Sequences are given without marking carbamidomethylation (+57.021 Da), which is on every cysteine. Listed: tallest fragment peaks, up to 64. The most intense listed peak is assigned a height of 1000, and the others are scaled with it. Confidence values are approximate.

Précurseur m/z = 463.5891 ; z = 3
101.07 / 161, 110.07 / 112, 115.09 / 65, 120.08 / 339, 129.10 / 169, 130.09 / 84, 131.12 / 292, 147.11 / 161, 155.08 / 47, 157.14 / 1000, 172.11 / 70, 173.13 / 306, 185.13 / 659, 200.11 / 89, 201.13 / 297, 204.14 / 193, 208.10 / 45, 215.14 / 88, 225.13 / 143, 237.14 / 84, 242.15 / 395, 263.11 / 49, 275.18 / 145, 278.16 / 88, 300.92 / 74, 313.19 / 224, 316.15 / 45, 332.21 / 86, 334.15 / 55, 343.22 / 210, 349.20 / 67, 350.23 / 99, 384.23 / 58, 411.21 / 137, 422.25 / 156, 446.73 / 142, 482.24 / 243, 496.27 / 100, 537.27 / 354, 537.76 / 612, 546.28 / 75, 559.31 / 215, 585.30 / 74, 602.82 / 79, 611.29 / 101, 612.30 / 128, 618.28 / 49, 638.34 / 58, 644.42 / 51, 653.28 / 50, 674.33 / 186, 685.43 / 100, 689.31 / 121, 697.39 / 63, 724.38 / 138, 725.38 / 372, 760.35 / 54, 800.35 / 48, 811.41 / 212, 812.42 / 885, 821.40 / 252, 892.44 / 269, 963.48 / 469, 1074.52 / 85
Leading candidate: LALQAAFDHFAGK 0.99
Molecular formula: C65H97N17O17
Monoisotopic mass: 1387.7248 Da
Mass error: +14.8 ppm
Explained intensity: 61%
Backbone bonds with an ion: 12 of 12
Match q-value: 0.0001
Protein match: D-ribose ABC transporter substrate-binding protein (RAK27_09695, A0AAW9K6B9)
Location: 268-280
Protein's organism: Carnobacterium maltaromaticum
Order taken from the database: none
Annotation:
* 157.14 = a(2)+
* 185.13 = b(2)+
* 537.76 = y(10)-NH3++
* 963.48 = y(9)+
* 242.15 = int. LQ
* 537.27 = y(10)-H2O++
* 120.08 = Imm-F
* 892.44 = y(8)+
* 821.40 = y(7)+
* 482.24 = y(9)++
* 313.19 = int. ALQ
* 559.31 = y(5)+
* 204.14 = y(2)+
* 674.33 = y(6)+
* 129.10 = y(1)-H2O+
* 147.11 = y(1)+
* 101.07 = Imm-Q
* 422.25 = y(4)+
* 275.18 = y(3)+
* 446.73 = y(8)++
* 411.21 = y(7)++
* 110.07 = Imm-H
* 200.11 = int. QA
* 1074.52 = y(10)-NH3+
* 130.09 = y(1)-NH3+
* 602.82 = y(11)++
* 546.28 = y(10)++
* 172.11 = int. QA-CO
* 638.34 = y(12)++
* 384.23 = int. ALQA
* 334.15 = int. AFD
* 263.11 = int. FD

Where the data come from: Recorded for this sample: material: bacterial cells; medium: meat simulation medium; time: exponential growth phase. Protein digestion was performed with trypsin. Instrument = Q Exactive HF-X; fragmentation = HCD.